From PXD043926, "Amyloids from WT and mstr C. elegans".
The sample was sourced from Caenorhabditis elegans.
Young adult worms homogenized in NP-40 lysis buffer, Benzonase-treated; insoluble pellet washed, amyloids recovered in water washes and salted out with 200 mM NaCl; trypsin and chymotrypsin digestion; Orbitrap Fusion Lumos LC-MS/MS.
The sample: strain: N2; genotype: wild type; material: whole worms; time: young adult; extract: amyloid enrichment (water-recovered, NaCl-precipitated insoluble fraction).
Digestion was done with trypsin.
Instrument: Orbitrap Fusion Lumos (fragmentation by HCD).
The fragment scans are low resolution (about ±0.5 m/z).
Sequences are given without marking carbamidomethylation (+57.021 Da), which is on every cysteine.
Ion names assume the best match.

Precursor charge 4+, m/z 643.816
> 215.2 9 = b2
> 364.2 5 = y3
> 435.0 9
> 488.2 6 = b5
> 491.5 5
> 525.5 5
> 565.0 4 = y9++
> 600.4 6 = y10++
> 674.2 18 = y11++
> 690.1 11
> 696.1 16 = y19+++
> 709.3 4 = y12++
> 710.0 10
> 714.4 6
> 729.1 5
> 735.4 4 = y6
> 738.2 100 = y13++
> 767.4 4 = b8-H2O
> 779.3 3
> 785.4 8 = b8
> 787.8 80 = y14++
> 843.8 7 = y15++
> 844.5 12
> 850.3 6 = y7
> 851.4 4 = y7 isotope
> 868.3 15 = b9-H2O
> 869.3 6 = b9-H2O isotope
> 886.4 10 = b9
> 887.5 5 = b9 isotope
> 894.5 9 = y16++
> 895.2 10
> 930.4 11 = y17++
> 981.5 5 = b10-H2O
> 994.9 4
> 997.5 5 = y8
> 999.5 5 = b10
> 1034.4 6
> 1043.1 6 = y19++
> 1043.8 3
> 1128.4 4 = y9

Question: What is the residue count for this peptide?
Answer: The peptide has 24 residues.

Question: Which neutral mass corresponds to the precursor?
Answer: Take the m/z, subtract 1.00728, multiply what remains by 4, and you get 2571.235 Da.

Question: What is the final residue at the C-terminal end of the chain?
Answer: It is lysine (K).

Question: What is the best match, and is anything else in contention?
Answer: LTGTDPEATIVGAFAMFDKKDCGK - high

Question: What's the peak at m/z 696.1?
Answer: Identity of m/z 696.1: y19+++ - the last 19 residues (PEATIVGAFAMFDKKDCGK), charge 3+.

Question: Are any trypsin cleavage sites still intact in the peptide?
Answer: The number of missed sites is 2: after K19 and K20.

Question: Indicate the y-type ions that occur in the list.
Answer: y3, y6, y7, y8, y9, y10, y11, y12, y13, y14, y15, y16, y17 and y19.

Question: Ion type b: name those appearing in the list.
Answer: b2, b5, b8, b9 and b10.